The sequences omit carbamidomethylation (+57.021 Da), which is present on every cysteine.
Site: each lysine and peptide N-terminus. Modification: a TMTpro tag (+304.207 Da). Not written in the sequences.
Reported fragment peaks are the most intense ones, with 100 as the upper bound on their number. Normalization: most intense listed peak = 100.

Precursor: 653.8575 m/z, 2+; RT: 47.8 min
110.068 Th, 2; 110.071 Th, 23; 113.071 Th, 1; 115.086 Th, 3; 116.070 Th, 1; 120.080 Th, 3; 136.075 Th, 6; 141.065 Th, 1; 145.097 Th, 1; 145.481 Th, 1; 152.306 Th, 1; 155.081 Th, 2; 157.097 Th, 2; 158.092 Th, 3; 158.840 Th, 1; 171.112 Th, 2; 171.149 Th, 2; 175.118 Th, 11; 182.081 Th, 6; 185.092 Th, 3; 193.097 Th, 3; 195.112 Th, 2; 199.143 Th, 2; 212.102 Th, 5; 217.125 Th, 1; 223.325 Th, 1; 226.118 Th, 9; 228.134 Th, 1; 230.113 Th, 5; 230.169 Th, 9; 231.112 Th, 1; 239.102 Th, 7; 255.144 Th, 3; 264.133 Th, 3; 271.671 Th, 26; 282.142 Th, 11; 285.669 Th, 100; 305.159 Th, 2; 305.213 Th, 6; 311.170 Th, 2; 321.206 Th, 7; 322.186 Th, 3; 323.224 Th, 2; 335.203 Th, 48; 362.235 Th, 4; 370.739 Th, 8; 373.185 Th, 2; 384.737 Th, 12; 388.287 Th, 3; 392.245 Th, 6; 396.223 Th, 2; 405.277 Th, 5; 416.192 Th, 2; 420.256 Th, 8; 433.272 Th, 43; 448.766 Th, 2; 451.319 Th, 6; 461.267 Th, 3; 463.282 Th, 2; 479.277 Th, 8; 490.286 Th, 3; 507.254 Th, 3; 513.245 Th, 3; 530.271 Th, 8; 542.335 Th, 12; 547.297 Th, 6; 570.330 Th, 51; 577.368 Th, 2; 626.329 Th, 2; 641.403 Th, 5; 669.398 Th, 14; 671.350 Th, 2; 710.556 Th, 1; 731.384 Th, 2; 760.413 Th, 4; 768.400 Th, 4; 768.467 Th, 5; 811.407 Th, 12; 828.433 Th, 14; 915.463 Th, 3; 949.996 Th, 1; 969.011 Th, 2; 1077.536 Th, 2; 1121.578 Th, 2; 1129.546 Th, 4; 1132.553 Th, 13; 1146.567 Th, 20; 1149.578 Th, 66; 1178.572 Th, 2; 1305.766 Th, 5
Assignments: y1 +R (175.118), y2 +F (322.186), y4 +PQ (547.297), y6 +PS (731.384), y7 +P (828.433), y8 +S (915.463), b1 +S (392.245), b2 +S (479.277), b5 +PPS (760.413), y1-NH3 (158.092), y2-NH3 (305.159), y4-NH3 (530.271), y7-NH3 (811.407), b2-H2O (461.267), imm F (120.080), intact tag (305.213)
Best hit: SSPPSPQFR, 90%
Elemental formula: C52[13C]7H92N14[15N]2O17
Theoretical neutral mass: 1305.7002 Da
Precursor error: +0.2 ppm
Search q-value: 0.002
Species: Mus musculus

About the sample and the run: Source species: Mus musculus. Experimental condition: material: chondrocytes; extract: total protein (unenriched); fraction: 12. Digest: trypsin. Acquired on Orbitrap Fusion Lumos.